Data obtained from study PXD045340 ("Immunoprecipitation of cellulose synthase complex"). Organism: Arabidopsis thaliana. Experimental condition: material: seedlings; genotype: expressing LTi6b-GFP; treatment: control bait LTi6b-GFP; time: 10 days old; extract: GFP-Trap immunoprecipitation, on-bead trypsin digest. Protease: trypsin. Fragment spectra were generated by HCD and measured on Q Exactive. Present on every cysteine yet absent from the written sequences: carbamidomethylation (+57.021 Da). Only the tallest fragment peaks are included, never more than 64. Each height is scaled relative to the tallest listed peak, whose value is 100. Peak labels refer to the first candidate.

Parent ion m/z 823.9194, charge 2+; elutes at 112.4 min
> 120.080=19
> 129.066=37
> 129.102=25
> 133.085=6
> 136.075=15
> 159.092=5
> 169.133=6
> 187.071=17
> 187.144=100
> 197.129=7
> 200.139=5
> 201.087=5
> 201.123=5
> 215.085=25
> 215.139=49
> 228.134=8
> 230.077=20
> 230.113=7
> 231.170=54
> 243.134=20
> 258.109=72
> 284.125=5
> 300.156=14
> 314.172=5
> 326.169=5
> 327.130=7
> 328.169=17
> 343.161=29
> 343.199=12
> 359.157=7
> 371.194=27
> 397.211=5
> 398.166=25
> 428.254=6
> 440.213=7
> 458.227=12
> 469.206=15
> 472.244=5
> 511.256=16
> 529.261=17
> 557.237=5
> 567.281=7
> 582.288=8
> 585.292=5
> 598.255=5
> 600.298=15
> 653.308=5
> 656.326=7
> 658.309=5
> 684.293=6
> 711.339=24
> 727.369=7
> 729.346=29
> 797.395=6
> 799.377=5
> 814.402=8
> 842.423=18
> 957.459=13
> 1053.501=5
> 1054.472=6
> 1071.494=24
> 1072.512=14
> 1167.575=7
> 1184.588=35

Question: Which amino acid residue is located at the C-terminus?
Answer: Valine, written V.

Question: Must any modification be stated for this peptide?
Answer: Modifications to report: none.

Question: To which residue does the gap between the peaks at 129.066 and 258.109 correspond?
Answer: Subtraction gives 129.043, which matches the residue mass of glutamate (E) (129.043).

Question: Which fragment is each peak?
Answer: b2 129.07; internal GE 187.07; internal TI-28 187.14; internal TI-18 197.13; internal NL-28 200.14; internal AE 201.09; internal LS 201.12; internal TI 215.14; internal NL 228.13; internal DN 230.08; a3 230.11; y2 231.17; internal EL 243.13; b3 258.11; internal GEL 300.16; internal AEI 314.17; internal IDN 343.16; a4 343.20; internal SAAE 359.16; b4 371.19; b5-18 440.21; b5 458.23; b6-18 511.26; b6 529.26; b7-18 582.29; b7 600.30; b8-18 711.34; b8 729.35; b9 842.42; b10 957.46; b11-17 1054.47; b11 1071.49; b12 1184.59

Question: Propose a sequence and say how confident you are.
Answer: AGELSAAEIDNLMTIV
Match confidence: very strong

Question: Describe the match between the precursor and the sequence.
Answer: Computed m/z 823.9189, giving +0.6 ppm error.